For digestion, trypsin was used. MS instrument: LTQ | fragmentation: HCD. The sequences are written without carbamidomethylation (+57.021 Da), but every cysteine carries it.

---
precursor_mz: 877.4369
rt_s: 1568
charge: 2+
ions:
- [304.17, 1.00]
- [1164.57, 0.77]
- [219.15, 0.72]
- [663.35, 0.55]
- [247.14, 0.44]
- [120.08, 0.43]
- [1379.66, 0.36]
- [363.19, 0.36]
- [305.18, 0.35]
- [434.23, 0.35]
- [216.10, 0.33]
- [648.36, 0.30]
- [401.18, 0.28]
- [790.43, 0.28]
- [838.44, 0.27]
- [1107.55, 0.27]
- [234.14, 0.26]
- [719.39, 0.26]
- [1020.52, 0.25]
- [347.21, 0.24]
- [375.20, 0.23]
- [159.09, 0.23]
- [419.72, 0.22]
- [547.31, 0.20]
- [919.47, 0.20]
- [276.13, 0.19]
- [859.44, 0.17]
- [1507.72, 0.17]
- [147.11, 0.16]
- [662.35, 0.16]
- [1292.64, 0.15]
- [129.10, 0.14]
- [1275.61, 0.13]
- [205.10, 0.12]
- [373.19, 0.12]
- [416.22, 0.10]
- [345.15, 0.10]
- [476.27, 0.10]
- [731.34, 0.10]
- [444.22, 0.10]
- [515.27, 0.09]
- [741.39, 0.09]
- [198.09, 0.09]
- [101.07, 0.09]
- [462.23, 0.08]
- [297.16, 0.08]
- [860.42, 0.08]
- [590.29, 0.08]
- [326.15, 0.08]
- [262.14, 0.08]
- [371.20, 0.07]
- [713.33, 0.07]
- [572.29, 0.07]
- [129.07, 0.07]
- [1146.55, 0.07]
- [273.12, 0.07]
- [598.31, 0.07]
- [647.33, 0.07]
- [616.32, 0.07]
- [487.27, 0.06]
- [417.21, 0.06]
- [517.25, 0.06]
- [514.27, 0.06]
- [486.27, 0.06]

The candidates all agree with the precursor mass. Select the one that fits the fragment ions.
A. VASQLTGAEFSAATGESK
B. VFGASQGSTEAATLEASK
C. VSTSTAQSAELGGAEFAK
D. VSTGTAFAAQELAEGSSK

VFGASQGSTEAATLEASK, choice B. The b and y ion matches total 3 for A, 20 for B, 2 for C and 2 for D.

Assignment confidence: very strong, 99%
Fragment assignments: immonium Q (101.07), immonium F (120.08), internal GA (129.07), y1-H2O (129.10), y1 (147.11), internal SQ-H2O (198.09), internal FG (205.10), internal SQ (216.10), a2 (219.15), y2 (234.14), b2 (247.14), internal SQG (273.12), internal FGA (276.13), b3 (304.17), y3 (305.18), a4 (347.21), b4 (375.20), y4-H2O (416.22), y4 (434.23), b5-H2O (444.22), b5 (462.23), y5 (547.31), b6-H2O (572.29), b6 (590.29), y6 (648.36), y7 (719.39), y8 (790.43), y9 (919.47), y10 (1020.52), y11 (1107.55), y12-H2O (1146.55), y12 (1164.57), y13-NH3 (1275.61), y13 (1292.64), y14 (1379.66), y16 (1507.72)